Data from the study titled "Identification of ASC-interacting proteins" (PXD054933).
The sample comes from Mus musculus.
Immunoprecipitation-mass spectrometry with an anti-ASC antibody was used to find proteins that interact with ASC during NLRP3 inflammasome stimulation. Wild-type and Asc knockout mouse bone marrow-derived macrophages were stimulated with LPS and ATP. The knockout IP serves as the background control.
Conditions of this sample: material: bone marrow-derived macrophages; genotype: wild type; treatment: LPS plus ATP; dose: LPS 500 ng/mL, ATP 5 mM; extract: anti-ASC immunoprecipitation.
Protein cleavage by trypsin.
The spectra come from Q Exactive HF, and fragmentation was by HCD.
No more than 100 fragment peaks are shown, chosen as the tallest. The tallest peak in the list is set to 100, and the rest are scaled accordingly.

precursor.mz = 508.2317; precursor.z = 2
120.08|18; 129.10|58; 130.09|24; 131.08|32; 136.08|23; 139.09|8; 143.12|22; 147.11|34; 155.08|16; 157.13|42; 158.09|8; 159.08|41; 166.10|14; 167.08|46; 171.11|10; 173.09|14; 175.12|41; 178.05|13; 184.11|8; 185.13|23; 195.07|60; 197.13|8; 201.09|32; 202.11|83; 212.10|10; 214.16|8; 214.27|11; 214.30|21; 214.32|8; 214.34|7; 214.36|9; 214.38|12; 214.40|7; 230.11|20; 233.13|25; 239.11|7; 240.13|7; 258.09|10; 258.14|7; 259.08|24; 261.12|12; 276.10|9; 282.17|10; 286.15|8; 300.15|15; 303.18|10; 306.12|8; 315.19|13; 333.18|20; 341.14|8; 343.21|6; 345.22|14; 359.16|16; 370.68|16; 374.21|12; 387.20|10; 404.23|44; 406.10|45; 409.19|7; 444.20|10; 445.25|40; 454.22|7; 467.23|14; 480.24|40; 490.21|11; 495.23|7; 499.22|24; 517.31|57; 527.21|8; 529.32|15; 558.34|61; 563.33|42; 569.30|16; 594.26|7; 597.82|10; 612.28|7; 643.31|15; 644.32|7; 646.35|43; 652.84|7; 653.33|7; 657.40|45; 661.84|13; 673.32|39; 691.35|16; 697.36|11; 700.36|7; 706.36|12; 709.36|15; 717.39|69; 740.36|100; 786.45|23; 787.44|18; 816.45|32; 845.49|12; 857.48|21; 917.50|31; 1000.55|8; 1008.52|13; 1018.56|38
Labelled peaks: y1 +K at 147.11, y3 +GE at 333.18, y4 +F at 480.24, y5 +Y at 643.31, y6 +P at 740.36, y6++ at 370.68, y7++ +M(ox) at 444.20, b2 +QM(ox) at 276.10, y1-H2O at 129.10, y1-NH3 at 130.09, y2-H2O at 258.14, b2-CH4SO at 212.10, b2-H2O at 258.09, b2-NH3 at 259.08, precursor-H2O++ at 499.22, immonium F at 120.08, immonium Y at 136.08
Peptide call: QM(ox)PYFGEK (near certain, 99%)
PTMs: oxidation on M2 | Molecular formula: C46H66N10O14S | Monoisotopic mass: 1014.4481 Da | Precursor error: +0.8 ppm | Share of listed intensity explained: 21% | Cleavages seen: 6 of 7 | Protein: Unconventional myosin-Ie (Myo1e, E9Q634) | Residues: 64-71 | Precursor neutral mass: 1014.449 Da | Residues whose order the peaks leave open: G6-E7
Likely co-fragmented peptide: LAQGHTTVAELTQR (3+, m/z 508.94): y1 at 175.12, b2 at 185.13, y2 at 303.18, y3 at 404.23, y4 at 517.31, y5 at 646.35, b7 at 709.36, y6 at 717.39, y7 at 816.45, y8 at 917.50, b10 at 1008.52